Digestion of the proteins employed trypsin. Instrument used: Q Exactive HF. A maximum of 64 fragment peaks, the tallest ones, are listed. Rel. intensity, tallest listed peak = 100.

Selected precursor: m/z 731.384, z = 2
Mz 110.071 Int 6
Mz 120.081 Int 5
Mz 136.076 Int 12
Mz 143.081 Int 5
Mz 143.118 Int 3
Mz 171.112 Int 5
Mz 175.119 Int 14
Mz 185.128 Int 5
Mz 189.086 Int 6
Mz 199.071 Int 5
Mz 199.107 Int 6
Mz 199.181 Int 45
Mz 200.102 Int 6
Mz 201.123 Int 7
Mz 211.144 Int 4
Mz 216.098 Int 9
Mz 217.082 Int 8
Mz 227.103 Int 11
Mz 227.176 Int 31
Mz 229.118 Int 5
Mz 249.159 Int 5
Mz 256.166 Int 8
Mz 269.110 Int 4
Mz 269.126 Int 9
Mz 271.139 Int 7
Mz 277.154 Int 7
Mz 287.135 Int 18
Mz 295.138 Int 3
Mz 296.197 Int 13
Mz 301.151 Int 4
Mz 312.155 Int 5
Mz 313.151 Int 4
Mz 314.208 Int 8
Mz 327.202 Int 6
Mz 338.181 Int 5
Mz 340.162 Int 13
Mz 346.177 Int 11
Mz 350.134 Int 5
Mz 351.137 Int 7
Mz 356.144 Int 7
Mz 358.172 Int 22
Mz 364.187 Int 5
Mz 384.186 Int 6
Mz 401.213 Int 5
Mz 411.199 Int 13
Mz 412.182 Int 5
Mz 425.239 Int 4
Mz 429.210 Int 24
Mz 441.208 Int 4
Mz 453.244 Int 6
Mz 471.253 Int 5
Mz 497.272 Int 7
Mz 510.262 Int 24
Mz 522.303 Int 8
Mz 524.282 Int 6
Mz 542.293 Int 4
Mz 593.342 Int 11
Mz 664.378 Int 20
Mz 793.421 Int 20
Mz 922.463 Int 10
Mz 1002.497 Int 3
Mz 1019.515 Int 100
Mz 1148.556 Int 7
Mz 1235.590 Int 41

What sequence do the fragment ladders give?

The neutral mass is 1460.753 Da for the 2+ precursor at m/z 731.384.

Start at 19.018 (water plus a proton) and follow the y series from the C-terminus:
y1 175.119: +156.101 = R
y2 338.181: +163.062 = Y
y4 522.303: +184.122 = maybe A + L/I; order not shown
y5 593.342: +71.039 = A
y6 664.378: +71.036 = A
y7 793.421: +129.043 = E
y8 922.463: +129.042 = E
y9 1019.515: +97.052 = P
y10 1148.556: +129.041 = E
y11 1235.590: +87.034 = S
Subtract the last y ion from the whole peptide (MH+): 226.17 = perhaps L/I + L/I

b series from the N-terminal end, starting value H+ (1.007):
b2 227.176: +226.169 = perhaps L/I + L/I
b3 314.208: +87.032 = S

Together the steps give <gap 226.169>SEPEEAA<gap 184.122>YR, with each open stretch written as its mass.

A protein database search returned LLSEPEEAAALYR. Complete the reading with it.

The gap of 226.169 is LL, calculated 226.168.
The gap of 184.122 is AL, calculated 184.121.
The peptide's calculated mass is 1460.751 Da.

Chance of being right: 0.99
Assigned peaks: y1 +R = 175.119 | y2 +Y = 338.181 | y4 +AL = 522.303 | y5 +A = 593.342 | y6 +A = 664.378 | y7 +E = 793.421 | y8 +E = 922.463 | y9 +P = 1019.515 | y9^2 = 510.262 | y10 +E = 1148.556 | y11 +S = 1235.590 | b2 +LL = 227.176 | b3 +S = 314.208 | y9-NH3 = 1002.497 | b3-H2O = 296.197 | b4-H2O = 425.239 | a2 = 199.181 | internal AA = 143.081 | internal AL = 185.128 | internal SE-CO = 189.086 | internal SE-H2O = 199.071 | internal EP-CO = 199.107 | internal LS = 201.123 | internal SE = 217.082 | internal EP = 227.103 | internal LY-CO = 249.159 | internal AAL = 256.166 | internal LY = 277.154 | internal AAAL = 327.202 | internal EPE = 356.144 | immonium Y = 136.076